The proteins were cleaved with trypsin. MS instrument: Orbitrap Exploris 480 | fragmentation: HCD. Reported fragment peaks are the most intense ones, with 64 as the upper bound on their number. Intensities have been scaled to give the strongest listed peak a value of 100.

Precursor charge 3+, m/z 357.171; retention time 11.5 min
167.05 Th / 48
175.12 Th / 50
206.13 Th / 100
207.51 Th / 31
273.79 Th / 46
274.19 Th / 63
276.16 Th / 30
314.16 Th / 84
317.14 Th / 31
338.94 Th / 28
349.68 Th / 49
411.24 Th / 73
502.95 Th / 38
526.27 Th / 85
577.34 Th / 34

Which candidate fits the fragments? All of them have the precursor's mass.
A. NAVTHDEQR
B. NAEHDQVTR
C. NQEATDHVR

Choice C, NQEATDHVR. Count of matched b and y ions: 1 for A, 1 for B and 7 for C.

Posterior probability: 0.99
Peak assignments: y1 175.12 | y2 274.19 | y3 411.24 | y3 2+ 206.13 | y4 526.27 | y5 2+ 314.16 | y6 2+ 349.68